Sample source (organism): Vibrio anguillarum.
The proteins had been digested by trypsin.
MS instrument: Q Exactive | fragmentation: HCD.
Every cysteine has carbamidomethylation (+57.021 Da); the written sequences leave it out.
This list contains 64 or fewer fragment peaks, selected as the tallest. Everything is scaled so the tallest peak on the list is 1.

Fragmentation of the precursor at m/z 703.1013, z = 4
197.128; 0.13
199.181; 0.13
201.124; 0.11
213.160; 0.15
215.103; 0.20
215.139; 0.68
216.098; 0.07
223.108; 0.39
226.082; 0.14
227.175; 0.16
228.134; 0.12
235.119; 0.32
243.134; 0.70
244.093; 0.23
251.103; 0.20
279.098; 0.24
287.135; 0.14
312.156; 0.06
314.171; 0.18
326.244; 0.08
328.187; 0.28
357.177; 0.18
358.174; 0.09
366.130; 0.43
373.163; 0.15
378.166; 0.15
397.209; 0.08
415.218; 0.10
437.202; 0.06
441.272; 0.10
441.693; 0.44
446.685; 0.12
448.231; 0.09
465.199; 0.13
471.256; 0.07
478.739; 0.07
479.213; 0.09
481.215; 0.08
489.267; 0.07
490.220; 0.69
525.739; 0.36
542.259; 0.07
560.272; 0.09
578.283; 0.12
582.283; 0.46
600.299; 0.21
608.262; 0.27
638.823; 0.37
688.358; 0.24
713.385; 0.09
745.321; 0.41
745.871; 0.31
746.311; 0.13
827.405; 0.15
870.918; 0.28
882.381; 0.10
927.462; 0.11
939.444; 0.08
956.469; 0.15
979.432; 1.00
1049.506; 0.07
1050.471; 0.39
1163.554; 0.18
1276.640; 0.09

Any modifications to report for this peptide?
None to report.

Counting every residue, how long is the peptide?
The peptide is 24 residues long.

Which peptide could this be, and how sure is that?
{"LEATGQLNELSYDVLLAPHHCSWR": 0.99}

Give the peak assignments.
979.432 y7
243.134 b2
490.220 y7++
215.139 a2
582.283 y9++
441.693 y6++
366.130 int SYD
745.321 y5
1050.471 y8
223.108 int SY-CO
638.823 y10++
525.739 y8++
235.119 int PH
745.871 y12++
870.918 y14++
328.187 int DVL
608.262 y4
279.098 int YD
688.358 y11++
244.093 int NE
600.299 b6
251.103 int SY
215.103 int DV
314.171 b3
1163.554 y9
357.177 int LNE
227.175 int LL
373.163 y5++
213.160 int VL
827.405 y13++
378.166 int YDV
956.469 b9
287.135 int TGQ
226.082 int NE-H2O
465.199 int SYDV
199.181 int LL-CO
228.134 int LN
201.124 int LS
927.462 y15++
882.381 y6
415.218 b4
441.272 int DVLL
448.231 y3
713.385 b7
358.174 int ATGQ
1276.640 y10
479.213 int LSYD
939.444 b9-NH3
326.244 int VLL
397.209 b4-H2O
481.215 y7-H2O++
216.098 int NE-CO